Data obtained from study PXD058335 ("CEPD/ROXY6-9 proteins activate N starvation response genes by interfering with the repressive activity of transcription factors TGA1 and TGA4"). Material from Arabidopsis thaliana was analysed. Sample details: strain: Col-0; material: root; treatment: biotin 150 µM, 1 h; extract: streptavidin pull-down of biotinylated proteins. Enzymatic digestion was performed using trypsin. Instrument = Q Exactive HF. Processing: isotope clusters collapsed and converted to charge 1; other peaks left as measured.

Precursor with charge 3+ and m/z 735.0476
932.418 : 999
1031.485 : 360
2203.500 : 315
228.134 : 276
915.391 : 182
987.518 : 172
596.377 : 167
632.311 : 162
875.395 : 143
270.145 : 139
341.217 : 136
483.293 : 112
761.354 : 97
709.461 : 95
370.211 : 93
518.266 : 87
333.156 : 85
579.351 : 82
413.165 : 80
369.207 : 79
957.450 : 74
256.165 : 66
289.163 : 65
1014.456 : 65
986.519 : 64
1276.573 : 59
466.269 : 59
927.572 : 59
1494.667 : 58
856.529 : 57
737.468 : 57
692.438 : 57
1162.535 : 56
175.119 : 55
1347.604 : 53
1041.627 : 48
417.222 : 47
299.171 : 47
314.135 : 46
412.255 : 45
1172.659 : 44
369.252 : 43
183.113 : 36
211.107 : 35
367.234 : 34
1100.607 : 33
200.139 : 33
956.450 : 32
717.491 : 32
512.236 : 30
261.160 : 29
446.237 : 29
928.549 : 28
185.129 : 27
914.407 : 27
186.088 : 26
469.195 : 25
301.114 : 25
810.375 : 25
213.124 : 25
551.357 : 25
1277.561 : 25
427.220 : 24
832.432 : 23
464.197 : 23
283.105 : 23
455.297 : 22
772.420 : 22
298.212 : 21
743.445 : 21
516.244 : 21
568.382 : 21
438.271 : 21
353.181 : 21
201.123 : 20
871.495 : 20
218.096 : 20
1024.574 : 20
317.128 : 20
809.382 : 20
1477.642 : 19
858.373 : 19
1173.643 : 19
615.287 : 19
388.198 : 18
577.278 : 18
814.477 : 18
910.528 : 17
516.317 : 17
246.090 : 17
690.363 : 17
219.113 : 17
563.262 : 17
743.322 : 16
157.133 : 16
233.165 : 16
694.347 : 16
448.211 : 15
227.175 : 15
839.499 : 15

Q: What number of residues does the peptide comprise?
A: The peptide is 20 residues long.

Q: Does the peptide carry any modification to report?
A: No, none.

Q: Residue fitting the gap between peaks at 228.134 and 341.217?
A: The gap amounts to 113.083; the matching residue is leucine or isoleucine (L/I) at residue mass 113.084.

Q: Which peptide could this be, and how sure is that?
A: LNLAALIFANMVGNENTQNR (0.99)

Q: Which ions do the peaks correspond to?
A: 157.133 [internal LA-CO], 175.119 [y1], 185.129 [internal LA], 186.088 [internal AN], 200.139 [a2], 211.107 [b2-NH3], 218.096 [internal NM-CO], 219.113 [internal FA], 227.175 [internal LI], 228.134 [b2], 233.165 [internal IF-CO], 246.090 [internal NM], 256.165 [internal LAA], 261.160 [internal IF], 283.105 [internal GNE-H2O], 289.163 [y2], 298.212 [internal ALI], 299.171 [internal NLA], 301.114 [internal GNE], 317.128 [internal ANM], 333.156 [internal FAN], 341.217 [b3], 369.252 [internal LAAL], 370.211 [internal NLAA], 412.255 [b4], 417.222 [y3], 446.237 [internal IFAN], 455.297 [a5], 464.197 [internal FANM], 466.269 [b5-NH3], 483.293 [b5], 516.244 [y9^2], 518.266 [y4], 568.382 [a6], 579.351 [b6-NH3], 596.377 [b6], 615.287 [y5-NH3], 632.311 [y5], 692.438 [b7-NH3], 709.461 [b7], 761.354 [y6], 839.499 [b8-NH3], 856.529 [b8], 858.373 [y7-NH3], 875.395 [y7], 910.528 [b9-NH3], 914.407 [y8-H2O], 915.391 [y8-NH3], 927.572 [b9], 932.418 [y8], 1014.456 [y9-NH3], 1024.574 [b10-NH3], 1031.485 [y9], 1162.535 [y10], 1172.659 [b11], 1276.573 [y11], 1347.604 [y12], 1477.642 [y13-NH3], 1494.667 [y13]